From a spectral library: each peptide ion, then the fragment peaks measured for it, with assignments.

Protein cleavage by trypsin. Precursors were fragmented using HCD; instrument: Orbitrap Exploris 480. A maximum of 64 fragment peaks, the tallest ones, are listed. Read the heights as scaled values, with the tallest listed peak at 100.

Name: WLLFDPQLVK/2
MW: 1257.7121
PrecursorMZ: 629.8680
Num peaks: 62
106.621 5
120.082 8 imm(F)
129.103 6 y1-H2O
130.066 11
132.082 7
140.002 3
141.104 3
143.119 4
147.113 8 y1
157.134 59
157.150 4
159.092 35 imm(W)
161.313 3
170.061 11
175.121 6
185.129 50
187.089 7
199.182 4
200.145 11
215.140 5
226.121 12
227.156 6
233.166 4
246.183 6 y2
255.151 26
256.168 21
265.511 4
272.177 92 a2
283.145 8
300.172 39 b2
339.206 13 int. PQL
359.268 7 y3
413.259 6 b3
438.275 8 int. PQLV
454.234 6 int. DPQL
488.225 4
492.296 8
509.796 15
533.304 5
574.313 18
584.379 85 y5
585.391 17
601.301 9
604.334 4
621.349 8 p-NH3++
658.326 6
686.880 6
695.382 30
699.404 14 y6
700.379 6
714.383 6
750.901 5
751.407 8
759.902 60
760.405 61
813.459 11
815.442 4
816.445 54
846.477 34 y7
851.966 100
959.561 74 y8
1072.651 19 y9
ID confidence: confident, 99%

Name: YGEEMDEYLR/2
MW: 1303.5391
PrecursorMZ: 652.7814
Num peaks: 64
102.056 10 imm(E)
104.054 22 imm(M)
110.072 19
120.082 13
129.103 35
136.076 100 imm(Y)
143.119 10
147.113 10
157.135 13
157.953 6
159.078 8
175.120 17 y1
185.130 17
185.166 18
187.073 13
187.109 7
189.846 6
191.874 6
193.098 10 a2
201.125 8
213.163 7
221.094 25 b2
233.098 8
256.101 6
261.091 13
281.116 14
288.202 10 y2
300.159 7
309.111 22
343.164 8
350.139 10 b3
355.209 8
381.212 7
402.711 7
422.193 11
439.014 8
451.270 8 y3
479.179 9 b4
493.234 7
580.314 19 y4
584.319 8
626.351 7
643.836 20
692.345 16
695.339 31 y5
696.329 11
697.404 9
705.336 29
812.422 18
826.382 46 y6
836.379 21
848.436 12
883.464 25
907.428 11
955.425 34 y7
996.557 19
1022.444 26
1043.430 15
1084.472 15 y8
1085.499 10
1091.607 15
1092.521 10
1121.529 13
1141.487 55 y9
ID confidence: confident, 99%

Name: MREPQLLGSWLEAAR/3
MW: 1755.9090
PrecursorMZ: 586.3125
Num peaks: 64
101.072 7 imm(Q)
104.054 5 imm(M)
110.072 4
120.081 17
129.103 7
136.077 4
159.092 35 imm(W)
173.129 16
175.120 16 y1
199.182 5
201.124 13
246.126 7 int. SW-CO
246.156 4 y2
266.141 10
274.121 7 int. SW
300.170 4 y3-NH3
307.660 11
313.131 5
317.194 14 y3
321.657 23 b5++
355.078 5
355.690 8
364.202 9 y6-H2O++
364.694 6 y6-NH3++
369.685 5 b6-NH3++
373.205 4 y6++
378.198 15 b6++
416.228 16
428.228 5 y4-H2O
434.740 6 b7++
436.228 5 y8-H2O++
446.238 54 y4
459.299 6
531.275 9
559.324 68 y5
584.339 4
590.801 7 b10-H2O++
591.312 9
612.679 8
614.319 5
642.306 56 b5
704.395 5
714.452 5
727.396 25 y6-H2O
741.454 7
745.403 28 y6
755.392 64 b6
757.415 12
760.456 4
774.389 7
817.470 5
832.440 18 y7
840.479 7 a7
868.471 14 b7
871.453 15 y8-H2O
887.474 8
889.458 100 y8
900.513 4
925.507 11 b8
971.549 14
984.534 9 y9-H2O
994.519 9 b9-H2O
1002.550 18 y9
1012.526 14 b9
ID confidence: confident, 99%

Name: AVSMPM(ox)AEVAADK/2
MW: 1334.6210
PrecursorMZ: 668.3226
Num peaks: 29
104.054 7 imm(M)
106.225 7
110.072 10
129.103 23 y1-H2O
143.118 50 a2
147.114 9 y1
171.114 26 b2
175.122 11
191.087 13
216.100 11
240.136 30 b3-H2O
244.094 25
258.117 8
258.147 53 b3
280.064 7
313.187 9
315.132 15
371.185 9
474.231 100 y9++
511.782 8
703.371 12 y7
812.482 8
850.395 12 y8
883.451 36
931.456 12
947.460 88 y9
1022.559 30
1101.528 12 y11-CH4SO
1165.524 23 y11
ID confidence: confident, 99%